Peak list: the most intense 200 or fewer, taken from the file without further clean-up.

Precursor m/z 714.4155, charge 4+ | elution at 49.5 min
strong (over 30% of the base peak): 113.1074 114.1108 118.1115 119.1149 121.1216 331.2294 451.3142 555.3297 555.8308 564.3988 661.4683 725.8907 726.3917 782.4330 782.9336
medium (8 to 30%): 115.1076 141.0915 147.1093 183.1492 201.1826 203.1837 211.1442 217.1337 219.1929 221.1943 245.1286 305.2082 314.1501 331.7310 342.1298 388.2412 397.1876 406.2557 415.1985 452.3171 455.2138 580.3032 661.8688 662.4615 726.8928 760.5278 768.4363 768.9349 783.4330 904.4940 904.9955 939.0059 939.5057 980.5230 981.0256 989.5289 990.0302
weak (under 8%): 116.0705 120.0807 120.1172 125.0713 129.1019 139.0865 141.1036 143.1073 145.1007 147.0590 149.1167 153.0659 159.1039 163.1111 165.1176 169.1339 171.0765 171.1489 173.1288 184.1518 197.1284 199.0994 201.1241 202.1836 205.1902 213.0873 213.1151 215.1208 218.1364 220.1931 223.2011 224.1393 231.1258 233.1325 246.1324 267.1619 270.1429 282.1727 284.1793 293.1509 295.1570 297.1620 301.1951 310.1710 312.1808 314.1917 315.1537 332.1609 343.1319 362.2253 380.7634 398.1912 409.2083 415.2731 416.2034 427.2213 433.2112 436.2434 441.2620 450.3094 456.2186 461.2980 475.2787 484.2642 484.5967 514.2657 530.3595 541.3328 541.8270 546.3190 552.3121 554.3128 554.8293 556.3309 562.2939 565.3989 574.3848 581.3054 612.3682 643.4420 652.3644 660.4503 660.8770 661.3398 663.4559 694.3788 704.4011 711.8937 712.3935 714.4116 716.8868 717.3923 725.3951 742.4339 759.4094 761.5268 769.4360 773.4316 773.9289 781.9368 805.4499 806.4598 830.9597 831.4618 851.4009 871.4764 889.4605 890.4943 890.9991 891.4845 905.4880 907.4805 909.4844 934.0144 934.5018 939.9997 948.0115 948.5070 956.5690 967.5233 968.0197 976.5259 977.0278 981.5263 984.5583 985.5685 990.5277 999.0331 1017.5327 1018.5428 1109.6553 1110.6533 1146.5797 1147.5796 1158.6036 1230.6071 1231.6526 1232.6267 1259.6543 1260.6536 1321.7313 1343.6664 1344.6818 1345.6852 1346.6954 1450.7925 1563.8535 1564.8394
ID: (+304.21)-TC(+71.04)PK(+304.21)PDELPFSTVVPLK(+304.21)
Conf.: high, 90%
Mods: an iTRAQ 8-plex tag on the N-terminus, propionamide on C2, an iTRAQ 8-plex tag on K4 and an iTRAQ 8-plex tag on K17 | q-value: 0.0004 | Protein match: Beta-2-glycoprotein 1 (APOH, A0A452FXZ3) | Protein positions: 22-38 | Taxon: Capra hircus | Measured neutral mass: 2853.633 Da | Residues whose order the peaks leave open: P3-K4, P5-D6, T12-V13
Ion assignments:
  113.1074 tag reporter
  114.1108 tag reporter
  115.1076 tag reporter
  118.1115 tag reporter
  119.1149 tag reporter
  120.1172 tag reporter
  121.1216 tag reporter
  169.1339 internal-VP-CO
  173.1288 internal-TV-CO
  183.1492 internal-LP-CO
  184.1518 internal-LP-CO 13C
  197.1284 internal-VP
  201.1241 internal-TV
  211.1442 internal-LP
  213.0873 internal-PD
  217.1337 internal-PF-CO
  218.1364 internal-PF-CO 13C
  245.1286 internal-PF
  246.1324 internal-PF 13C
  305.2082 intact tag
  314.1501 internal-PFS-H2O
  315.1537 internal-PFS-H2O 13C
  331.2294 y3++
  331.7310 y3++ 13C
  332.1609 internal-PFS
  342.1298 internal-PDE
  343.1319 internal-PDE 13C
  380.7634 y4++
  406.2557 b1
  451.3142 y1
  452.3171 y1 13C
  455.2138 internal-PDEL
  456.2186 internal-PDEL 13C
  530.3595 internal-PK(+304.21)
  552.3121 a2
  555.3297 b4++
  555.8308 b4++ 13C
  556.3309 b4++ 13C2
  562.2939 b2-H2O
  564.3988 y2
  565.3989 y2 13C
  580.3032 b2
  581.3054 b2 13C
  643.4420 y3-H2O
  652.3644 b6-H2O++
  704.4011 internal-C(+71.04)PK(+304.21)
  714.4116 parent++++
  716.8868 b7-H2O++
  717.3923 b7-H2O++ 13C
  725.8907 b7++
  726.3917 b7++ 13C
  726.8928 b7++ 13C2
  742.4339 internal-PK(+304.21)PD
  773.4316 b8-H2O++
  773.9289 b8-H2O++ 13C
  782.4330 b8++
  782.9336 b8++ 13C
  783.4330 b8++ 13C2
  830.9597 b9++
  831.4618 b9++ 13C
  871.4764 internal-PK(+304.21)PDE
  904.4940 b10++
  904.9955 b10++ 13C
  939.0059 b11-H2O++
  939.5057 b11-H2O++ 13C
  939.9997 b11-H2O++ 13C2
  948.0115 b11++
  948.5070 b11++ 13C
  984.5583 internal-PK(+304.21)PDEL
  985.5685 internal-PK(+304.21)PDEL 13C
  989.5289 b12-H2O++
  990.0302 b12-H2O++ 13C
  990.5277 b12-H2O++ 13C2
  1109.6553 b4
  1110.6533 b4 13C
  1321.7313 b6
  1563.8535 b8

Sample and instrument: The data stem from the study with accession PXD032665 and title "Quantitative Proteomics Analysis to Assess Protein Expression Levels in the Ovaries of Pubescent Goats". The sample material stems from Capra hircus. Conditions of this sample: strain: Anhui white goat; material: ovary; itraq mix: prepubertal and pubertal ovaries. Protease for the digest: trypsin. The instrument used was Q Exactive HF.